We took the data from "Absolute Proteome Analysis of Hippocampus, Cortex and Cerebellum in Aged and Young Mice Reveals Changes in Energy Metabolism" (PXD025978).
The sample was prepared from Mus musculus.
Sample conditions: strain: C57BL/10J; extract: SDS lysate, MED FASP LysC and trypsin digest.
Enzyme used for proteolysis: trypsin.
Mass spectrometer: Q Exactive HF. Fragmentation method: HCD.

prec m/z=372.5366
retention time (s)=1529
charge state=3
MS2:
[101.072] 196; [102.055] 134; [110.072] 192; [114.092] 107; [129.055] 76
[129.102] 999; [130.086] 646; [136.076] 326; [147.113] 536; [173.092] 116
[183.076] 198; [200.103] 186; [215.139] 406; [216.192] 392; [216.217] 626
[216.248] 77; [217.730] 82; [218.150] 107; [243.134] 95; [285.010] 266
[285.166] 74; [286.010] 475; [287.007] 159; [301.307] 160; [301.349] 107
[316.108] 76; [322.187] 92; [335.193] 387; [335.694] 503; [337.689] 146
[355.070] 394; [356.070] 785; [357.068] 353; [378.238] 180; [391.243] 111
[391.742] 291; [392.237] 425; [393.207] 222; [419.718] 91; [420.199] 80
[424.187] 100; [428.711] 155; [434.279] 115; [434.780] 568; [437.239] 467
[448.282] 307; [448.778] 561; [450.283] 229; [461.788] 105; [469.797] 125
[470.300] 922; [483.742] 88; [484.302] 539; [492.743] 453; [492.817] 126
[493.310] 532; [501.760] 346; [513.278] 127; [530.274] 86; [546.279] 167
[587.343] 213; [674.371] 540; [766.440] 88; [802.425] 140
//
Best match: LEAQSHFRK
Match confidence: 99%
PTMs: none
Molecular formula: C49H78N16O14
Precursor error: -0.3 ppm
Explained intensity: 31%
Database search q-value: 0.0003
From protein: Spectrin alpha chain, non-erythrocytic 1 (Sptan1, P16546)
Residues: 2080-2088
Order not shown by the fragments: F7-R8
Peak identities: 147.113 (y1), 450.283 (y3), 587.343 (y4), 674.371 (y5), 337.689 (y5^2+), 802.425 (y6), 437.239 (y7^2+), 501.760 (y8^2+), 243.134 (b2), 129.102 (y1-H2O), 130.086 (y1-NH3), 393.207 (y6-NH3^2+), 215.139 (a2), 101.072 (Imm-Q), 102.055 (Imm-E), 110.072 (Imm-H)